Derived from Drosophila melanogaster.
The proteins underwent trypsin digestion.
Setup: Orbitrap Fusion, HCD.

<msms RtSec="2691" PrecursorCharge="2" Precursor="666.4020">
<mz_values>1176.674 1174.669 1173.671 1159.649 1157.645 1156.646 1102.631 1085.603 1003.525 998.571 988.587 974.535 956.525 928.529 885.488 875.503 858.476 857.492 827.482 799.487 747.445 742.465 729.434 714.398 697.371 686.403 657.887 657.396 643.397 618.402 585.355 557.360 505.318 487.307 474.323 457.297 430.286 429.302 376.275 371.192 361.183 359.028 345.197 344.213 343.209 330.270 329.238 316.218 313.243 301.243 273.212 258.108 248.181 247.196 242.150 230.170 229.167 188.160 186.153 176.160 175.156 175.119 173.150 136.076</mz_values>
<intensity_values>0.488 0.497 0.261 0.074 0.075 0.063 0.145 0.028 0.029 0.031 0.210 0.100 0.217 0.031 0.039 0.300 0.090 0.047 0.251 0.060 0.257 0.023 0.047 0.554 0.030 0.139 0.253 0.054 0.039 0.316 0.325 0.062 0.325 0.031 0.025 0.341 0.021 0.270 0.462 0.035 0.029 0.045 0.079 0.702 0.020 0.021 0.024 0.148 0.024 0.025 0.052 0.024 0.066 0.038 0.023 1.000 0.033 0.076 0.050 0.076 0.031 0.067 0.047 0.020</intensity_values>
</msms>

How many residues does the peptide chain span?
Number of residues: 8.

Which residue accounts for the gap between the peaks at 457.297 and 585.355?
Difference 128.058, in line with glutamine (Q) (residue mass 128.059).

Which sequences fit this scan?
[+229.1629]-GGLQELEK[+229.1629] 99%

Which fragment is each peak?
cleaved tag: 230.170
b2: 344.213
b5: 714.398
y1: 376.275
b3: 457.297
y2: 505.318
b4: 585.355
y3: 618.402
y5: 875.503
a3: 429.302
y4: 747.445
precursor-NH3++: 657.887
b6: 827.482
b7: 956.525
y6: 988.587
a2: 316.218
a5: 686.403
y5-NH3: 858.476
a4: 557.360
a6: 799.487
precursor-H2O++: 657.396
y5-H2O: 857.492
y4-H2O: 729.434
internal LQE: 371.192
a7: 928.529
y2-H2O: 487.307
b5-NH3: 697.371
internal QE: 258.108
internal LQ: 242.150

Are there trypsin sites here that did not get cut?
Missed cleavages: none.